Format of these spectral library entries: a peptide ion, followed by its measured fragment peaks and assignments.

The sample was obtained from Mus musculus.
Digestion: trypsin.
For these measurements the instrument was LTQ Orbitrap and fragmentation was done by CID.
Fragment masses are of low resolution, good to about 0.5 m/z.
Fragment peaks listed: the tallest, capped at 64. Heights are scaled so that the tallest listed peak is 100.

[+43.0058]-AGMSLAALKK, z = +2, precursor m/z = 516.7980
199.0 2
218.0 2
227.0 2
257.5 3
258.1 4 "y2-NH3"
261.1 2
275.3 3 "y2"
283.2 2
303.0 3 "b3"
366.5 2
371.0 6
372.1 2
386.7 5
388.3 2 "y3"
403.3 2
409.2 9
414.4 8
417.0 2
424.4 2
426.1 2
431.4 6
435.3 2
443.9 7
452.9 9
459.7 17 "y9^2"
460.3 4
478.3 2
484.9 6
486.3 2
495.4 100
498.3 5
499.1 4
507.7 44 "p-H2O^2"
508.4 23
509.0 4
530.3 6 "y5"
563.2 2
574.2 5 "b6"
591.2 2
601.3 2
619.2 6
643.4 5 "y6"
644.4 3
645.0 8
645.8 2
657.4 3
719.2 3
730.5 17 "y7"
731.4 6 "y7 isotope"
752.5 2
753.3 2
758.2 5
772.4 4
804.4 2
805.3 11
806.3 2
817.4 2
847.5 2
848.3 5
849.4 2
862.4 2
900.7 2
918.4 4
919.5 2
Assignment confidence: highly likely, 85%